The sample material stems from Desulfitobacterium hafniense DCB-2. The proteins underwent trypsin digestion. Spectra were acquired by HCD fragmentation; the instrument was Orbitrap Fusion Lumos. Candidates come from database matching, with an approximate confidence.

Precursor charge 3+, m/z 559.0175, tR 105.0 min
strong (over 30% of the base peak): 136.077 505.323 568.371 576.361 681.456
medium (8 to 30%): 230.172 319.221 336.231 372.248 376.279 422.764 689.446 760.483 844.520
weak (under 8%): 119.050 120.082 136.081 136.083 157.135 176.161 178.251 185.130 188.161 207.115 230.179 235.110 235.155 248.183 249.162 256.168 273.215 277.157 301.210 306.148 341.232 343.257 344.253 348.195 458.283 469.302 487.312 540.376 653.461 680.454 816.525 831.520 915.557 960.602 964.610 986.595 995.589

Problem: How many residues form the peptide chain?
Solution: 12 amino acid residues.

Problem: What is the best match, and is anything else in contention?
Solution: [TMT6plex]-AAPVLYAALAEK[TMT6plex] - 99%

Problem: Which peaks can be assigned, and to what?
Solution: 136.077 (Imm-Y), 157.135 (int(AL-CO)), 185.130 (int(AL)), 207.115 (int(YA-CO)), 230.172 (cleaved tag), 235.110 (int(YA)), 249.162 (int(LY-CO)), 256.168 (int(AAL)), 273.215 (a1), 277.157 (int(LY)), 301.210 (b1), 306.148 (int(YAA)), 344.253 (a2), 348.195 (int(LYA)), 372.248 (b2), 376.279 (y1), 469.302 (b3), 487.312 (y2-H2O), 505.323 (y2), 540.376 (a4), 568.371 (b4), 576.361 (y3), 653.461 (a5), 681.456 (b5), 689.446 (y4), 760.483 (y5), 816.525 (a6), 831.520 (y6), 844.520 (b6), 915.557 (b7), 986.595 (b8)

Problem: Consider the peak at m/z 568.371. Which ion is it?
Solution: That's b4 at m/z 568.371, in other words the first 4 residues (AAPV), charge 1+.